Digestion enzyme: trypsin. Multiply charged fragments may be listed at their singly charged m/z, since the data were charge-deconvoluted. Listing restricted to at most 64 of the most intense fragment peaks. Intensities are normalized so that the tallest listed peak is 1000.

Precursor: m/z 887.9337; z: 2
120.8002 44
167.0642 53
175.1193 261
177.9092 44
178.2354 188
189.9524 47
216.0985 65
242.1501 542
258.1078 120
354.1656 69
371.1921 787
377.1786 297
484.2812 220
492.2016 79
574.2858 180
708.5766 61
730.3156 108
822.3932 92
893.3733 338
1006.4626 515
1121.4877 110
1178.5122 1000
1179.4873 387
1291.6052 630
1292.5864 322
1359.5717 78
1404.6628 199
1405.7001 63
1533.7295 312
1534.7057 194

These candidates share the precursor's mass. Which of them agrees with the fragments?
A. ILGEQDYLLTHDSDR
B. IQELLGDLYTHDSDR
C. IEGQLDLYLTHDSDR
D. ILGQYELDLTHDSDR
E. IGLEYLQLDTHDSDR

B, that is, IQELLGDLYTHDSDR. For the b and y ions, the match counts are 4 for A, 14 for B, 5 for C, 4 for D and 4 for E.

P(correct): 99%
Ion assignments: y1 = 175.1193; y3 = 377.1786; y4 = 492.2016; y6 = 730.3156; y7 = 893.3733; y8 = 1006.4626; y9 = 1121.4877; y10 = 1178.5122; y11 = 1291.6052; y12 = 1404.6628; y13 = 1533.7295; b2 = 242.1501; b3 = 371.1921; b4 = 484.2812; y14-H2O 2+ = 822.3932; b3-NH3 = 354.1656; int(QE) = 258.1078